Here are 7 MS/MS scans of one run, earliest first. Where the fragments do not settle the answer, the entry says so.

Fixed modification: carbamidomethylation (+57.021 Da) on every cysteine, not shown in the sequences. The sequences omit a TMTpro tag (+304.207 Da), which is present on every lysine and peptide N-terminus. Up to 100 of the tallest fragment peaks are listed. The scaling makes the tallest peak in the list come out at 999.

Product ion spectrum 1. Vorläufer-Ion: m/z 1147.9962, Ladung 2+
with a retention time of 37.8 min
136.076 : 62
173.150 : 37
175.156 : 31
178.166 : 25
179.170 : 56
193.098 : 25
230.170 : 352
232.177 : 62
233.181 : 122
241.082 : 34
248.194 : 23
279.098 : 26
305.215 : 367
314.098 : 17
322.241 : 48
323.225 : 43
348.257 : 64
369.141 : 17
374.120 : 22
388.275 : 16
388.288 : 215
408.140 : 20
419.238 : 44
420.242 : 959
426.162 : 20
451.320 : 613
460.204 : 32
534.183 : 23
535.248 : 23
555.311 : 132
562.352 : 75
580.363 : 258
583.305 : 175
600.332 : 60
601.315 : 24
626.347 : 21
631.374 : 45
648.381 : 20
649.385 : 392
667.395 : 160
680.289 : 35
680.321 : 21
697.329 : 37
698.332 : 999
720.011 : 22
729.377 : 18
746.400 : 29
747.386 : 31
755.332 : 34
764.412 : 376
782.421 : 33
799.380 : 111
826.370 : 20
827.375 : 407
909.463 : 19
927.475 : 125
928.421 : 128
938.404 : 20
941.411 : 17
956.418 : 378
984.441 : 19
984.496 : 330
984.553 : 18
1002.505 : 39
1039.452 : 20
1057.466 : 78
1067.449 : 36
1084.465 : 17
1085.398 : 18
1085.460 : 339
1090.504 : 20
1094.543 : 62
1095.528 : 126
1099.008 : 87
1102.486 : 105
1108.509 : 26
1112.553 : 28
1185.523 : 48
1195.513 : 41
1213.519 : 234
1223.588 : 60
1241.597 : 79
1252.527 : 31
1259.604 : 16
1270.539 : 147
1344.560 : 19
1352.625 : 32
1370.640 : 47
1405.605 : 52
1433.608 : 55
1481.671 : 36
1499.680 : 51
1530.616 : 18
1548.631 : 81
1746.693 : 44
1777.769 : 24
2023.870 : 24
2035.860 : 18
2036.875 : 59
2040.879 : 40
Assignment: DYDEEEQGYDS[Phospho]EK
Confidence in the match: almost certain, 99%
Peak identities: 451.32: y1 +K, 580.36: y2 +E, 420.24: b1 +D, 583.31: b2 +Y, 698.33: b3 +D, 827.38: b4 +E, 956.42: b5 +E, 1085.46: b6 +E, 1213.52: b7 +Q, 1270.54: b8 +G, 1433.61: b9 +Y, 1548.63: b10 +D, 562.35: y2-H2O, 649.39: y3-H3PO4, 764.41: y4-H3PO4, 927.48: y5-H3PO4, 984.50: y6-H3PO4, 1112.55: y7-H3PO4, 1241.60: y8-H3PO4, 1370.64: y9-H3PO4, 1499.68: y10-H3PO4, 1777.77: y12-H3PO4, 680.32: b3-H2O, 938.40: b5-H2O, 1067.45: b6-H2O, 1195.51: b7-H2O, 1252.53: b8-H2O, 1530.62: b10-H2O, 1746.69: b12-H3PO4, 555.31: a2, 799.38: a4, 928.42: a5, 1057.47: a6, 1185.52: a7, 1405.61: a9, 1099.01: precursor-H3PO4^2+, 279.10: internal YD, 374.12: internal DEE, 408.14: internal YDE, 136.08: immonium Y, 305.22: tag ion

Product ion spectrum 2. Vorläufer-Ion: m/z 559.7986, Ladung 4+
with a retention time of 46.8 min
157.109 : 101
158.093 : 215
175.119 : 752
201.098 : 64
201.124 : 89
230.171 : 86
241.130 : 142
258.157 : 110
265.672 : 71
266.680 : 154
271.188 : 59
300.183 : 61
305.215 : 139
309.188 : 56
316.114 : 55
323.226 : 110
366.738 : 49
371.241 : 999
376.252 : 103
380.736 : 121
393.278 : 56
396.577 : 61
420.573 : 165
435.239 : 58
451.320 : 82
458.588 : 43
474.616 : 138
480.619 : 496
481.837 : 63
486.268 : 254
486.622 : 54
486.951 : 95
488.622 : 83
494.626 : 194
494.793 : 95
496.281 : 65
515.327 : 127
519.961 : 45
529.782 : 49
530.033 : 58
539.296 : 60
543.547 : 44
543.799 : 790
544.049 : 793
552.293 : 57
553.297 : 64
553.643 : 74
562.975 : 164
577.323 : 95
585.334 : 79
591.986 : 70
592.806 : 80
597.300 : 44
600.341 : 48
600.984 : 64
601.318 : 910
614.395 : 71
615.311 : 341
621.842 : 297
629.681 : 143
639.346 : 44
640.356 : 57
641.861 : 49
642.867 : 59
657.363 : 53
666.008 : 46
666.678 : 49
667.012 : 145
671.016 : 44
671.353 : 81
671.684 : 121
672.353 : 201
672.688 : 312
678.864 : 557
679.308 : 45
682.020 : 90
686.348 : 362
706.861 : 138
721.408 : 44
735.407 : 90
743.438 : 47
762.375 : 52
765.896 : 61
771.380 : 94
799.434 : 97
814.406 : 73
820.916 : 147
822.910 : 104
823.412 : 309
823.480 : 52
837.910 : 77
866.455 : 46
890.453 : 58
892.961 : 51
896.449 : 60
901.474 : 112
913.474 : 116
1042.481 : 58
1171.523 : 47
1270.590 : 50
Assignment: ARVEVERDNLAEDIM[Oxidation]R
Confidence in the match: almost certain, 99%
Peak identities: 175.12: y1 +R, 435.24: y3 +IM[Oxidation], 679.31: y5 +ED, 376.25: b1 +A, 266.68: b2^2+ +R, 380.74: b4^2+ +VE, 494.79: b6^2+ +VE, 420.57: b8^3+ +RD, 458.59: b9^3+ +N, 496.28: b10^3+ +L, 519.96: b11^3+ +A, 562.98: b12^3+ +E, 901.47: b13^2+ +D, 601.32: b13^3+, 157.11: y1-H2O, 158.09: y1-NH3, 258.16: y2-CH4SO, 371.24: y3-CH4SO, 486.27: y4-CH4SO, 615.31: y5-CH4SO, 686.35: y6-CH4SO, 799.43: y7-CH4SO, 913.47: y8-CH4SO, 515.33: b2-NH3, 614.40: b3-NH3, 743.44: b4-NH3, 621.84: b8-NH3^2+, 678.86: b9-NH3^2+, 735.41: b10-NH3^2+, 892.96: b13-NH3^2+, 543.80: precursor-CH4SO^4+, 316.11: internal AED, 305.22: tag ion, 544.05: precursor-CH4SO^4+ M+1

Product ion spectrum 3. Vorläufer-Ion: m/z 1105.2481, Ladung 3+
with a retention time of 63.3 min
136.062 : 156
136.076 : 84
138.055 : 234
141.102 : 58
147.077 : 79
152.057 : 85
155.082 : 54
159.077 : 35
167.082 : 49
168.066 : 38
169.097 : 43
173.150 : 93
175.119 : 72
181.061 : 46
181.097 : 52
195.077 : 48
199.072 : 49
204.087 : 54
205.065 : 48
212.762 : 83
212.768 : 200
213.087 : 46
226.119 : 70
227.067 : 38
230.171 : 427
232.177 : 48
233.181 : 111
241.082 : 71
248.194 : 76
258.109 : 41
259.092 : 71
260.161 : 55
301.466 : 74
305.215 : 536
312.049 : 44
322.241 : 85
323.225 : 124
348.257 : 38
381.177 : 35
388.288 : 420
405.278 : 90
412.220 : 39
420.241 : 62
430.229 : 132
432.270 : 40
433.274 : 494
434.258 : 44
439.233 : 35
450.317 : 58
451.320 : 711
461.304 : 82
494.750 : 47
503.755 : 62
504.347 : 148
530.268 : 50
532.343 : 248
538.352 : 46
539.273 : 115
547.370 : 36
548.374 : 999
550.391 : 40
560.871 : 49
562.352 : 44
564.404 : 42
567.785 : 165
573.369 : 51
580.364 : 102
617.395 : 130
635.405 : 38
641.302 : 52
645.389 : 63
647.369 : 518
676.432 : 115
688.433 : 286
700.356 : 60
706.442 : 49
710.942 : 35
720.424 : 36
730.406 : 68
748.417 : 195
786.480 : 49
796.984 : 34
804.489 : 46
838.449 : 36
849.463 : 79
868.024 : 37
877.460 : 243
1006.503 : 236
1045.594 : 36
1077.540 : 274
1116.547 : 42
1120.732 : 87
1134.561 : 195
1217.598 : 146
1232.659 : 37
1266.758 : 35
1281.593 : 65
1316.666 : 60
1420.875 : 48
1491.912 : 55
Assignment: QVDTEEAGM[Oxidation]VTAATASNVKAS[Phospho]PK
Confidence in the match: highly likely, 90%
Alternatives: QVDTEEAGM[Oxidation]VTAATAS[Phospho]NVKASPK (less likely, 5%)
Peak identities under the best match: 451.32: y1 +K, 548.37: y2 +P, 433.27: b1 +Q, 532.34: b2 +V, 647.37: b3 +D, 748.42: b4 +T, 877.46: b5 +E, 1006.50: b6 +E, 1077.54: b7 +A, 1134.56: b8 +G, 1281.59: b9 +M[Oxidation], 617.40: y3-H3PO4, 688.43: y4-H3PO4, 1120.73: y5-H3PO4, 560.87: y5-H3PO4^2+, 1420.88: y8-H3PO4, 710.94: y8-H3PO4^2+, 1491.91: y9-H3PO4, 796.98: y10-H3PO4^2+, 868.02: y12-H3PO4^2+, 730.41: b4-H2O, 1116.55: b8-H2O, 1217.60: b9-CH4SO, 1316.67: b10-CH4SO, 405.28: a1, 504.35: a2, 720.42: a4, 849.46: a5, 159.08: internal AS, 205.07: internal GM[Oxidation], 241.08: internal EE-H2O, 258.11: internal EAG, 259.09: internal EE, 305.22: tag ion

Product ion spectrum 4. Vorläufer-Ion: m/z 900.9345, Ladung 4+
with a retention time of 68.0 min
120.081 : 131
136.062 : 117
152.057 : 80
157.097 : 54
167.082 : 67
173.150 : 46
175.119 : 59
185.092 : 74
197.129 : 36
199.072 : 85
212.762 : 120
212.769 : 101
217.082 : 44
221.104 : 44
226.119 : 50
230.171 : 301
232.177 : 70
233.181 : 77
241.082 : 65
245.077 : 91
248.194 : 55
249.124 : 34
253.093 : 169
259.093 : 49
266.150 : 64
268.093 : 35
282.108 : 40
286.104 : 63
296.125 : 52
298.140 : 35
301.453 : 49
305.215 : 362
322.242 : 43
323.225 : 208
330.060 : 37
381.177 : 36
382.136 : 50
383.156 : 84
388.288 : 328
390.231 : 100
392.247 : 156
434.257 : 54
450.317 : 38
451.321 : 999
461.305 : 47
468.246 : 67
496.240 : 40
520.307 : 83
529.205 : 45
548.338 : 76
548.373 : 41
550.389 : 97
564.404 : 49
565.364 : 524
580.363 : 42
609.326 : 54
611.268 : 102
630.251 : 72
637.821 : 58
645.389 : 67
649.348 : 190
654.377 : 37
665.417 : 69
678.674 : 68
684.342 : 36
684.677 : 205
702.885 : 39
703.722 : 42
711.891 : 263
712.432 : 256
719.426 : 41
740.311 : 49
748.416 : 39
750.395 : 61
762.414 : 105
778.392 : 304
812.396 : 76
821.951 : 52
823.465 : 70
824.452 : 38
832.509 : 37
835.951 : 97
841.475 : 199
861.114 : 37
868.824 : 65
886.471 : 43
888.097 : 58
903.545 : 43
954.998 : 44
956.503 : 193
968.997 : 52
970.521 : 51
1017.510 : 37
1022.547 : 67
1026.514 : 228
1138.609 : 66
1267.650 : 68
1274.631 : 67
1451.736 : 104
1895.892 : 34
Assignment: SQEEPKDTFEHDPSES[Phospho]IDEFNK
Confidence in the match: highly likely, 90%
Alternatives: SQEEPKDTFEHDPS[Phospho]ESIDEFNK (less likely, 10%)
Peak identities under the best match: 451.32: y1 +K, 565.36: y2 +N, 712.43: y3 +F, 841.48: y4 +E, 956.50: y5 +D, 392.25: b1 +S, 520.31: b2 +Q, 649.35: b3 +E, 778.39: b4 +E, 654.38: b6^2+ +PK, 711.89: b7^2+ +D, 762.41: b8^2+ +T, 835.95: b9^2+ +F, 969.00: b11^2+ +EH, 1026.51: b12^2+ +D, 684.68: b12^3+, 548.34: y2-NH3, 823.47: y4-H2O, 824.45: y4-NH3, 1138.61: y7-H3PO4, 1267.65: y8-H3PO4, 1451.74: y10-H3PO4, 702.89: b7-H2O^2+, 1017.51: b12-H2O^2+, 750.40: a4, 157.10: internal PS-CO, 167.08: internal PS-H2O, 185.09: internal PS, 199.07: internal DT-H2O, 217.08: internal DT, 241.08: internal EE-H2O, 245.08: internal DE, 249.12: internal TF, 253.09: internal HD, 259.09: internal EE, 382.14: internal EHD, 529.21: internal FEHD, 645.39: internal PKD, 1022.55: internal PKDTFE, 120.08: immonium F, 305.22: tag ion

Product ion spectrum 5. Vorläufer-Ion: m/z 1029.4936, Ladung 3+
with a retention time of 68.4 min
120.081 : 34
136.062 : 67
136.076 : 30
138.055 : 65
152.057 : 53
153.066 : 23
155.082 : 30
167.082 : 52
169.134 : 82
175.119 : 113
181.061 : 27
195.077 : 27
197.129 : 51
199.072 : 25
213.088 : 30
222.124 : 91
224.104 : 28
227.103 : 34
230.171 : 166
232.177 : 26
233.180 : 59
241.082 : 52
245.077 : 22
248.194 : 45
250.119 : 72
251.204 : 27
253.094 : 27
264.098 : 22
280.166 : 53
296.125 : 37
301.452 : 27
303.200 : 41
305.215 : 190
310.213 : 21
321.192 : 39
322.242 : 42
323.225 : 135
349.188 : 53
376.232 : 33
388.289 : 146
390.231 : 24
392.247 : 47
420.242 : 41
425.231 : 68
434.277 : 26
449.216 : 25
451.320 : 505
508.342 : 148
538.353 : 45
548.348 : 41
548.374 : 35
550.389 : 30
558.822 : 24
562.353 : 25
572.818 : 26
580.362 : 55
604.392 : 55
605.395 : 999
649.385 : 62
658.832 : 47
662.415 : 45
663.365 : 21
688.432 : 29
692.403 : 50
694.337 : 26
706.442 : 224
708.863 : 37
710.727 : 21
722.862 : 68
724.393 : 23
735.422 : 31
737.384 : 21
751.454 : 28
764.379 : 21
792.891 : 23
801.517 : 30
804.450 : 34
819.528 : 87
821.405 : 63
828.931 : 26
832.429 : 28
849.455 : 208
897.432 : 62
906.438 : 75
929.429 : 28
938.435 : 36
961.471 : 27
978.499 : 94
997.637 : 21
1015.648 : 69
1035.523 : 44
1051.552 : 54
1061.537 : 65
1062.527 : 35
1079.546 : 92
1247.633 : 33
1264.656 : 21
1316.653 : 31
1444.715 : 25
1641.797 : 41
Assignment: SRWDETPAS[Phospho]QM[Oxidation]GGST[Phospho]PVLTPGK
Confidence in the match: more likely than not, 70%
Alternatives: SRWDETPAS[Phospho]QM[Oxidation]GGS[Phospho]TPVLTPGK (less likely, 25%)
Peak identities under the best match: 451.32: y1 +K, 508.34: y2 +G, 605.40: y3 +P, 303.20: y3^2+, 706.44: y4 +T, 819.53: y5 +L, 1015.65: y7 +PV, 392.25: b1 +S, 548.35: b2 +R, 849.46: b4 +WD, 425.23: b4^2+, 978.50: b5 +E, 1079.55: b6 +T, 1247.63: b8 +PA, 688.43: y4-H2O, 801.52: y5-H2O, 997.64: y7-H2O, 764.38: y12-NH3^2+, 832.43: b4-NH3, 961.47: b5-NH3, 1061.54: b6-H2O, 1062.53: b6-NH3, 1316.65: b9-H3PO4, 658.83: b9-H3PO4^2+, 1444.72: b10-H3PO4, 722.86: b10-H3PO4^2+, 1051.55: a6, 155.08: internal PG, 169.13: internal PV-CO, 197.13: internal PV, 245.08: internal DE, 310.21: internal PVL, 305.22: tag ion

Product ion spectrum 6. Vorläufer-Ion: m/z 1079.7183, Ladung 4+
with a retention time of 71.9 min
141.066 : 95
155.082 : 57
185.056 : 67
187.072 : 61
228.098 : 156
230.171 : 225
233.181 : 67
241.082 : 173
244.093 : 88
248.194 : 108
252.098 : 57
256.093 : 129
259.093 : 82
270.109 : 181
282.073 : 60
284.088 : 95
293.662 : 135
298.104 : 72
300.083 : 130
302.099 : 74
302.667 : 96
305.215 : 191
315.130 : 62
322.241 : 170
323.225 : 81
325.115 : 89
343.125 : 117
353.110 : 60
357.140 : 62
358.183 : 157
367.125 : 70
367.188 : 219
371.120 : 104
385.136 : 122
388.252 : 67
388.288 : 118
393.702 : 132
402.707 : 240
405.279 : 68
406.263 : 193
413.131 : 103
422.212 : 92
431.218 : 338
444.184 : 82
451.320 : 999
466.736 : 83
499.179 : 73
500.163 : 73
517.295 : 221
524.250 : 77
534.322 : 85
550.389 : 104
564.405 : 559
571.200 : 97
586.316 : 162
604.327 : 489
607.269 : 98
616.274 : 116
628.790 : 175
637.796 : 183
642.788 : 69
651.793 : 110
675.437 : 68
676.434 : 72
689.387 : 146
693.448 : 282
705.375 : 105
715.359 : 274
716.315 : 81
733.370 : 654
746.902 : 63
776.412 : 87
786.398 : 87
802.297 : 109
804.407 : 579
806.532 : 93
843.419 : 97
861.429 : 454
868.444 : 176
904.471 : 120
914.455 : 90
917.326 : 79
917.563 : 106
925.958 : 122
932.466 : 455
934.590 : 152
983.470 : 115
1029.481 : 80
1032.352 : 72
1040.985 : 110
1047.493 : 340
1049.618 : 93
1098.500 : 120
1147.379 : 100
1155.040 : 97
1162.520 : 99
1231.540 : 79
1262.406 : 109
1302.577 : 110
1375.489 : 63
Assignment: M[Oxidation]ES[Phospho]EAGADDSAEEGDLLDDDDNEDRGDDQLELK
Confidence in the match: more likely than not, 80%
Alternatives: M[Oxidation]ESEAGADDS[Phospho]AEEGDLLDDDDNEDRGDDQLELK (less likely, 10%)
Peak identities under the best match: 451.32: y1 +K, 564.41: y2 +L, 693.45: y3 +E, 806.53: y4 +L, 934.59: y5 +Q, 1049.62: y6 +D, 689.39: y9^2+ +RGD, 746.90: y10^2+ +D, 868.44: y12^2+ +NE, 925.96: y13^2+ +D, 983.47: y14^2+ +D, 1040.99: y15^2+ +D, 1098.50: y16^2+ +D, 1155.04: y17^2+ +L, 675.44: y3-H2O, 917.56: y5-NH3, 517.30: b2-CH4SO, 244.09: internal GAD, 302.10: internal ADD, 315.13: internal AGAD, 444.18: internal DRGD, 305.22: tag ion

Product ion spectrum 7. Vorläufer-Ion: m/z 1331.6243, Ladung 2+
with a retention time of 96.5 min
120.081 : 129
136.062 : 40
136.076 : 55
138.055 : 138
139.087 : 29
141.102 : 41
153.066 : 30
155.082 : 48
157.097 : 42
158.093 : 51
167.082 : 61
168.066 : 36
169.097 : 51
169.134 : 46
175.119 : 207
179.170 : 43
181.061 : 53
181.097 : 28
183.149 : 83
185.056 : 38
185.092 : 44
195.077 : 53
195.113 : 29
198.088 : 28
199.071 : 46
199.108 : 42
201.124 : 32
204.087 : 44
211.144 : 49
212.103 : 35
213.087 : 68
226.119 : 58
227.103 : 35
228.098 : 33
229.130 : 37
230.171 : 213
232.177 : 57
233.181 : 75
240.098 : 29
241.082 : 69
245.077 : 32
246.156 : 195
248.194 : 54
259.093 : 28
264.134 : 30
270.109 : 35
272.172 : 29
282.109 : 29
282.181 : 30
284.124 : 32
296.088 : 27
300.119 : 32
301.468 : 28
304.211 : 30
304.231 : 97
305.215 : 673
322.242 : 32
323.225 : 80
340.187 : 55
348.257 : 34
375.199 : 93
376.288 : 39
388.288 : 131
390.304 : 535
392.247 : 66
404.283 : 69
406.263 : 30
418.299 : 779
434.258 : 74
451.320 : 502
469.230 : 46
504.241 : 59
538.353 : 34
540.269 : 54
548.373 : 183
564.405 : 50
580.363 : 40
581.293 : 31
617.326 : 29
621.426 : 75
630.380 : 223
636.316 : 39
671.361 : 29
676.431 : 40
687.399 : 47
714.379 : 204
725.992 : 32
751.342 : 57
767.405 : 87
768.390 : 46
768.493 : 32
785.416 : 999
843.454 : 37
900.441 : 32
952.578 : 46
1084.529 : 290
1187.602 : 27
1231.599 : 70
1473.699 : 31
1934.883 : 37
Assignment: LPDGSS[Phospho]FTNQFPSDAPLEEAR
Confidence in the match: about even, 45%
Alternatives: LPDGS[Phospho]SFTNQFPSDAPLEEAR (about even, 40%); LPDGSSFT[Phospho]NQFPSDAPLEEAR (less likely, 15%)
Peak identities under the best match: 175.12: y1 +R, 246.16: y2 +A, 375.20: y3 +E, 504.24: y4 +E, 617.33: y5 +L, 714.38: y6 +P, 785.42: y7 +A, 900.44: y8 +D, 1084.53: y10 +PS, 1231.60: y11 +F, 1473.70: y13 +NQ, 418.30: b1 +L, 630.38: b3 +PD, 687.40: b4 +G, 158.09: y1-NH3, 229.13: y2-NH3, 767.41: y7-H2O, 768.39: y7-NH3, 1934.88: y18-H3PO4, 843.45: b6-H3PO4, 390.30: a1, 141.10: internal AP-CO, 157.10: internal PS-CO, 167.08: internal PS-H2O, 169.10: internal AP, 183.15: internal PL-CO, 185.09: internal PS, 211.14: internal PL, 213.09: internal PD, 241.08: internal EE-H2O, 259.09: internal EE, 270.11: internal PDG, 282.11: internal PSD-H2O, 282.18: internal APL, 284.12: internal DAP, 300.12: internal PSD, 340.19: internal PLE, 469.23: internal PLEE, 540.27: internal PLEEA, 581.29: internal PSDAPL, 120.08: immonium F, 305.22: tag ion

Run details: The material is from Mus musculus. Cells were lysed, digested, desalted and labelled with TMT16, then pooled. The pool was separated by high-pH HPLC into 40 fractions concatenated to 20. Phosphopeptides were enriched with TiO2 and analysed on a Q Exactive HF. Sample details: run type: fraction series; material: leukemia cells from xenograft; health: CRLF2-rearranged Ph-like B-cell acute lymphoblastic leukemia; treatment: ruxolitinib in vivo; extract: TiO2 phosphopeptide enrichment; mixed channels: ruxolitinib 0, 3, 7, 28, 56 days in two xenograft models; fraction: 4. The enzyme used for digestion was trypsin. Acquisition details: instrument Q Exactive HF, fragmentation HCD.